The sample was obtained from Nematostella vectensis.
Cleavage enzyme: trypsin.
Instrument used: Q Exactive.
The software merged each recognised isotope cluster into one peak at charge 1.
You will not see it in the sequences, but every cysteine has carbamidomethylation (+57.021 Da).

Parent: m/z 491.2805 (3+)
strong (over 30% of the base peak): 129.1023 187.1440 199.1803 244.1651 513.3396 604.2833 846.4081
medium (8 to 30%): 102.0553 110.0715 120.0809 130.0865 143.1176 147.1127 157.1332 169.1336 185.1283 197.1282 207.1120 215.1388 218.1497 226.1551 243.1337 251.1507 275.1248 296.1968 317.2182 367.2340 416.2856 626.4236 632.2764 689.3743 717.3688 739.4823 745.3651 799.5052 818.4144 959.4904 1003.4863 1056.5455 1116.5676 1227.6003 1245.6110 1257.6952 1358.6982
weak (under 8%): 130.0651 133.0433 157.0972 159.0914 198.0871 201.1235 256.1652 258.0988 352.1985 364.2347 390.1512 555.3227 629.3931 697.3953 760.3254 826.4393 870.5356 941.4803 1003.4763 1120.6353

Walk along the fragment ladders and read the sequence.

The precursor m/z of 491.2805 at charge 3+ translates to a neutral mass of 1470.820 Da.

y fragments, read from the C-terminus, starting with one water and one proton (19.018):
y1 147.1127: +128.0949 = K
y2 218.1497: +71.0370 = A
y3 317.2182: +99.0685 = V
y4 416.2856: +99.0674 = V
y5 513.3396: +97.0540 = P
y6 626.4236: +113.0840 = L/I
y? 1120.6353: +494.2117 = an unassigned stretch
y? 1257.6952: +137.0599 = H
Interval from the last y ion to the full peptide (MH+): 214.13 = maybe L/I + T; order not shown

The b series is read from the N-terminus and starts from a proton (1.007):
b2 215.1388: +214.1315 = maybe L/I + T; order not shown
b3 352.1985: +137.0597 = H
b5 604.2833: +252.0848 = maybe D + H; order not shown
b6 717.3688: +113.0855 = L/I
b7 846.4081: +129.0393 = E
b8 959.4904: +113.0823 = L/I
b9 1056.5455: +97.0551 = P

Together the steps give [gap 214.1315]H[gap 252.0848]LELPVVAK, with each open stretch written as its mass. Each L may be isoleucine.

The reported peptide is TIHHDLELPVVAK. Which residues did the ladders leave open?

The gap of 214.1315 is TI, calculated 214.132.
The gap of 252.0848 is HD, calculated 252.086.
Whole peptide: calculated 1470.819 Da, measured 1470.820.

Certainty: 99%
Identified fragments: 147.1127 = y1, 218.1497 = y2, 317.2182 = y3, 416.2856 = y4, 513.3396 = y5, 626.4236 = y6, 1120.6353 = y10, 1257.6952 = y11, 215.1388 = b2, 352.1985 = b3, 604.2833 = b5, 717.3688 = b6, 846.4081 = b7, 959.4904 = b8, 1056.5455 = b9, 129.1023 = y1-H2O, 130.0865 = y1-NH3, 201.1235 = y2-NH3, 197.1282 = b2-H2O, 941.4803 = b8-H2O, 187.1440 = a2, 689.3743 = a6, 818.4144 = a7, 243.1337 = internal-LE, 251.1507 = internal-IH, 275.1248 = internal-HH, 296.1968 = internal-PVV, 367.2340 = internal-PVVA, 390.1512 = internal-HHD, 102.0553 = imm E, 110.0715 = imm H